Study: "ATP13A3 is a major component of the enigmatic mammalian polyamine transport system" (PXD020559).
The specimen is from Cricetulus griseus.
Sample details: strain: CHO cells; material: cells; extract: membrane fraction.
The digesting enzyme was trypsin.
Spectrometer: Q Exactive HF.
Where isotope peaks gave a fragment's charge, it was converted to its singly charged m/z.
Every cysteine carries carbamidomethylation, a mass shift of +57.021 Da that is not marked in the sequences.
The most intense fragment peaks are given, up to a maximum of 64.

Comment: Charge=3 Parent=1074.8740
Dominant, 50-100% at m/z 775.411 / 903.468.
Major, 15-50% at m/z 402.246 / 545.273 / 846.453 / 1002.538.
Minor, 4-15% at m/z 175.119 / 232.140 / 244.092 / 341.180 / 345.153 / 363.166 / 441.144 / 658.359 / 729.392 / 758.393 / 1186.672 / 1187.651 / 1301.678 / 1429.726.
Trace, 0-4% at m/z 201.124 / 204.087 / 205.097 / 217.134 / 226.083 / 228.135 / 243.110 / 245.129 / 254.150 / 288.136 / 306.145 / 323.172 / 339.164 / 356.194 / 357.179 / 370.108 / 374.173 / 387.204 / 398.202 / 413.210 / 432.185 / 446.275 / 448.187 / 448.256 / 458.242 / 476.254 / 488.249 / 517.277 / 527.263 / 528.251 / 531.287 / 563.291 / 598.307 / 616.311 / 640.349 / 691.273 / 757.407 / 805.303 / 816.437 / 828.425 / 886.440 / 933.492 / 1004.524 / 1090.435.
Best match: SAFGISIASIGDINQDGFQDIAVGAPFEGLGR
Assignment confidence: firm, 99%
Formula: C143H220N38O47
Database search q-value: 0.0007
Protein match: Integrin alpha 3 (Itga3, A0A8C2MSN1)
Observed mass: 3221.600 Da
Annotation:
* 175.119 = y1+
* 201.124 = int(IS)
* 205.097 = int(FG)
* 217.134 = int(PF-CO)
* 228.135 = int(IN)
* 232.140 = y2+
* 243.110 = int(NQ)
* 244.092 = int(QD)
* 245.129 = int(PF)
* 288.136 = b3-H2O+
* 306.145 = b3+
* 345.153 = b4-H2O+
* 356.194 = int(INQ)
* 357.179 = int(QDI)
* 363.166 = b4+
* 374.173 = int(PFE)
* 402.246 = y4+
* 448.256 = a5+
* 458.242 = b5-H2O+
* 476.254 = b5+
* 531.287 = y5+
* 545.273 = b6-H2O+
* 563.291 = b6+
* 658.359 = b7-H2O+
* 729.392 = b8-H2O+
* 757.407 = y7-H2O+
* 758.393 = y7-NH3+
* 775.411 = y7+
* 816.437 = b9-H2O+
* 828.425 = y8-H2O+
* 846.453 = y8+
* 886.440 = y9-NH3+
* 903.468 = y9+
* 1002.538 = y10+
* 1186.672 = y12+
* 1301.678 = y13+
* 1429.726 = y14+